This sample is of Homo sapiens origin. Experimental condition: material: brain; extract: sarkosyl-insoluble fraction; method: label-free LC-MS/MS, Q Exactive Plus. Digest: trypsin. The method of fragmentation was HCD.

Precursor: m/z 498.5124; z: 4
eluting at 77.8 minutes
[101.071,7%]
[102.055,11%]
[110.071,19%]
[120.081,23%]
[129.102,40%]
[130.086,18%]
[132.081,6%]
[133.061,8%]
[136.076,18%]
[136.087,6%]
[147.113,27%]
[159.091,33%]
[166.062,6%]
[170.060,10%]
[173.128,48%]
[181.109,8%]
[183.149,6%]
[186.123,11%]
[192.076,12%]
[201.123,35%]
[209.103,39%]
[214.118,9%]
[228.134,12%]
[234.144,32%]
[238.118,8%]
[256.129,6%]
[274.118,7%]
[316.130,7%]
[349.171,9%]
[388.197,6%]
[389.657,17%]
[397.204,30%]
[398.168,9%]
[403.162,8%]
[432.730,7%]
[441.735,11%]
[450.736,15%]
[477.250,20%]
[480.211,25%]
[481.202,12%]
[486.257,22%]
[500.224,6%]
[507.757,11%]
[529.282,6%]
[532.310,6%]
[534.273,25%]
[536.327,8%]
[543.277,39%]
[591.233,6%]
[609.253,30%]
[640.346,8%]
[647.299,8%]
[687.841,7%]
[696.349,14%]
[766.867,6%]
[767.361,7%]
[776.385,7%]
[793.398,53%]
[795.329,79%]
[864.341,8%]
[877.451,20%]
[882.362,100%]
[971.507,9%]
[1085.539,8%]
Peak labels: 147.113 -> y1+, 536.327 -> y4+, 696.349 -> y5+, 793.398 -> y6+, 397.204 -> y6++, 209.103 -> b2+, 450.736 -> b8++, 971.507 -> b9+, 486.257 -> b9++, 1085.539 -> b10+, 543.277 -> b10++, 129.102 -> y1-H2O+, 130.086 -> y1-NH3+, 776.385 -> y6-NH3+, 441.735 -> b8-H2O++, 477.250 -> b9-H2O++, 534.273 -> b10-H2O++, 181.109 -> a2+, 500.224 -> internal-PC(cam)NK, 647.299 -> internal-PC(cam)NKF, 110.071 -> imm(H), 120.081 -> imm(F)
Call: AHTSRFISANLPC(cam)NKFK (confident, 99%)
PTMs: carbamidomethylation on C13; Formula: C88H139N27O24S; Calculated mass: 1990.0207 Da; Intensity explained: 40%; Observed mass: 1990.020 Da; Order taken from the database: A1-H2, T3-S8, N14-F16